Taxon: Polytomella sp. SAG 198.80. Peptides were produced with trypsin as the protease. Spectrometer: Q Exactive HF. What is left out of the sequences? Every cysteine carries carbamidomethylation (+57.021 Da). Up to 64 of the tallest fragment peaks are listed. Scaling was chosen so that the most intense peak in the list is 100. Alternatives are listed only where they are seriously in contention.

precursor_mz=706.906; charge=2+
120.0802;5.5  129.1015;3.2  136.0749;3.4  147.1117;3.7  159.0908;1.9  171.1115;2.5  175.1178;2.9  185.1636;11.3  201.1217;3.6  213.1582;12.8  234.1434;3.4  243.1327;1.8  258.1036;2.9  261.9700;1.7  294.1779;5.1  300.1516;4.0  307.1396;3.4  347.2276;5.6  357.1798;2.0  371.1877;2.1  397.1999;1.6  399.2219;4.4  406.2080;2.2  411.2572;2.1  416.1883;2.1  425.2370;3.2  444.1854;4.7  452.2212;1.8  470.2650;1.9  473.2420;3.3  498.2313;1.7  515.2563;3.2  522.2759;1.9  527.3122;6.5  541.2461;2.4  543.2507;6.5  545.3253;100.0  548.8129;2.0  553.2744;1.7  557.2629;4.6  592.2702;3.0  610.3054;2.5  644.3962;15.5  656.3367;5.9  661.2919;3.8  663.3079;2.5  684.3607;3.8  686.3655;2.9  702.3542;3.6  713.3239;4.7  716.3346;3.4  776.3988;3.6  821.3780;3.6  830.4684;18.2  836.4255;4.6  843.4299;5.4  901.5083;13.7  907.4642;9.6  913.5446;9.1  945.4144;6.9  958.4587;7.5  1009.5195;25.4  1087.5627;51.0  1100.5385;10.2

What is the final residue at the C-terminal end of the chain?
Lysine, i.e. K.

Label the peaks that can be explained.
{"y5": 545.3253, "y10": 1087.5627, "y7": 830.4684, "y6": 644.3962, "y8": 901.5083, "b2": 213.1582, "a2": 185.1636, "y5-H2O": 527.3122, "y3": 347.2276, "GEAW internal": 444.1854, "PTIS internal": 399.2219, "IGE internal": 300.1516, "y1": 147.1117, "IS internal": 201.1217, "y2": 234.1434, "y1-H2O": 129.1015, "IG internal": 171.1115, "VPTI internal": 411.2572, "IGEA internal": 371.1877, "W immonium": 159.0908}

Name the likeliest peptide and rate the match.
VLIGEAWVPTISK [99%]

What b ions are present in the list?
b2.

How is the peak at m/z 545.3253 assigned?
The ion y5 gives the peak at m/z 545.3253; it corresponds to the last 5 residues (PTISK), charge 1+.

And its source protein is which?
V-type proton ATPase subunit a (PPAR00522_LOCUS18692, A0A7S0VDC6, Polytomella parva), residues 337 to 349.

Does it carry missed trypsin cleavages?
No missed sites.